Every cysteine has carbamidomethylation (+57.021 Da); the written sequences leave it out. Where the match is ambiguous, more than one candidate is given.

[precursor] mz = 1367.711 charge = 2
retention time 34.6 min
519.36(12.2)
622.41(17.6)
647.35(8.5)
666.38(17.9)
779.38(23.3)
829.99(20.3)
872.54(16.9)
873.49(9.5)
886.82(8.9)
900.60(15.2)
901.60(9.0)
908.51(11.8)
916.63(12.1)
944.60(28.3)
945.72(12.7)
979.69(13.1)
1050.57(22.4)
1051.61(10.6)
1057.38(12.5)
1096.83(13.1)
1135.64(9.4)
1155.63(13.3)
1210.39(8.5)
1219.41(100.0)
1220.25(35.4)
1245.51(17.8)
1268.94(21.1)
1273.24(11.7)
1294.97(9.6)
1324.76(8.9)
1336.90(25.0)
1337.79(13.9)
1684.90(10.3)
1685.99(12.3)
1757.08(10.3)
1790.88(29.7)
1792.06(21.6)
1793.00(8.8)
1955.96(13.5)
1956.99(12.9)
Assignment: TPVPARPPGAPGGPTTTQ[Deamidated]AAELFSGEVK (good)
Calculated mass: 2733.3974 Da; Cleavages seen: 13 of 27; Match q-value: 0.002; Measured neutral mass: 2733.407 Da
Fragment annotation: 519.36 y5, 666.38 y6, 779.38 y7, 908.51 y8, 979.69 y9, 1050.57 y10, 1790.88 y18, 1057.38 y22++, 1219.41 y25++, 1268.94 y26++, 622.41 b6, 873.49 b9, 944.60 b10, 1155.63 b13, 1684.90 b18, 1955.96 b21, 1294.97 b27++, 916.63 a10, 945.72 b10 isotope, 1051.61 y10 isotope, 1685.99 b18 isotope, 1792.06 y18 isotope, 1956.99 b21 isotope

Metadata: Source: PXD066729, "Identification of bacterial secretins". Cell envelopes isolated by mechanical breakage and differential centrifugation, Triton X-100 autolysis, ultracentrifugation, CsCl and sucrose gradients; nozzle-enriched fractions or SDS-PAGE bands trypsin-digested; label-free LC-MS/MS on Orbitrap Elite. Digestion of the proteins employed trypsin. For these measurements the instrument was LTQ Orbitrap Elite and fragmentation was done by CID. The fragment scans are low resolution (about ±0.5 m/z).